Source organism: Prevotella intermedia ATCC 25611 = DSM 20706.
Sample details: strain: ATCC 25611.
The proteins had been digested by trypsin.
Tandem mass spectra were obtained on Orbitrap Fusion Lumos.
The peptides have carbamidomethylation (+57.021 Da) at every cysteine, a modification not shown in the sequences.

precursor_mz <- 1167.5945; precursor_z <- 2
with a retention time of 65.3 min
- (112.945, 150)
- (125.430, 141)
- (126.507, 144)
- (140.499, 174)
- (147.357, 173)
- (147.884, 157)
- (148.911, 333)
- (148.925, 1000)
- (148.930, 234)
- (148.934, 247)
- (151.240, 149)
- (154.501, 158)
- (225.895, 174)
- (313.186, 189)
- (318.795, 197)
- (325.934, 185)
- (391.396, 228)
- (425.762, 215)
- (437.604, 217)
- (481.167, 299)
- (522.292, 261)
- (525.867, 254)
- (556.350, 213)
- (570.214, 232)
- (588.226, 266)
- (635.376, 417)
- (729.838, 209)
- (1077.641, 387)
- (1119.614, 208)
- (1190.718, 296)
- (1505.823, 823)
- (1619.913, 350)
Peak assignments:
522.292  y4
635.376  y5 +I
1077.641  y9
1190.718  y10 +L
1505.823  y13 +GEE
588.226  b6
570.214  b6-18
313.186  internal AQL
556.350  internal PFVVI
Peptide call: EDGSQAQLGEELPFVVIEFVK 0.90
Modifications: none; Bonds covered: 6 of 20; Precursor neutral mass: 2333.174 Da; Order not shown by the fragments: E1-A6, Q7-L8, G9-E11, P13-V16, E18-K21